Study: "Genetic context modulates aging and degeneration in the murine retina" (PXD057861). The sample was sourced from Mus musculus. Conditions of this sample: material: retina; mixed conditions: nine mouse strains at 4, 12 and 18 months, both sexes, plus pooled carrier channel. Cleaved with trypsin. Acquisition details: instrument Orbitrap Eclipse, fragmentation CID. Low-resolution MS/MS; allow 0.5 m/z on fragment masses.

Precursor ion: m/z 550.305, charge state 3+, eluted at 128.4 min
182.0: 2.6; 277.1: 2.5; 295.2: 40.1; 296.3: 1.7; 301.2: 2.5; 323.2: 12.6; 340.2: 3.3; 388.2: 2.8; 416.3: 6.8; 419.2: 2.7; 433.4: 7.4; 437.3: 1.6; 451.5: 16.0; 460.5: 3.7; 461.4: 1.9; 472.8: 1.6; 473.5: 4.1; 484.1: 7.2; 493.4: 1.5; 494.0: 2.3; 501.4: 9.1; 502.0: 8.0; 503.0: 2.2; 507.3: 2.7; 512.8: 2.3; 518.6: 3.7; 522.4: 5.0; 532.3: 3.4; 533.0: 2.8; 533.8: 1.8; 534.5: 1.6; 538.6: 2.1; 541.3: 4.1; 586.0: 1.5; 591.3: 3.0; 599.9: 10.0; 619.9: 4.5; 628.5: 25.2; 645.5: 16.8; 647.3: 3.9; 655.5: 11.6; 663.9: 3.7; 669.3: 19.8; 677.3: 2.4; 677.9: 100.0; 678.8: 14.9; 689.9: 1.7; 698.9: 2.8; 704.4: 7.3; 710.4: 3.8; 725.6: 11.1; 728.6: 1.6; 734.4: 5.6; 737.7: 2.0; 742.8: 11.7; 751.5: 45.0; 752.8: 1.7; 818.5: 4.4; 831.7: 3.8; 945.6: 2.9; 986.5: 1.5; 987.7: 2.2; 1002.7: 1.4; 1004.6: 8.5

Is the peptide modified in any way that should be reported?
Yes, the peptide is modified: a TMTpro tag on the N-terminus.

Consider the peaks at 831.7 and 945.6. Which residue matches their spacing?
The distance between the peaks is 113.9, which fits the residue mass of asparagine (N), 114.0.

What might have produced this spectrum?
1. [TMTpro]-QIVWNGPVGVFE	99%

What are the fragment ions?
y2 295.2 | b1 433.4 | y4 451.5 | b6^2 502.0 | b8^2 or y11-H2O^2 599.9 | b9^2 or b3-NH3 628.5 | b3 645.5 | b10-H2O^2 669.3 | b10^2 677.9 | y7 704.4 | b11-H2O^2 742.8 | b11^2 751.5 | y8 818.5 | b4 831.7 | b5 945.6 | b6 1002.7 | y9 1004.6

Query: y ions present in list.
y2, y4, y7, y8 and y9.

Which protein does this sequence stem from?
Phosphoglycerate kinase 1 (Pgk1, P09411), residues 333 to 344.

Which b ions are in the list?
b1, b3, b4, b5, b6, b10 and b11.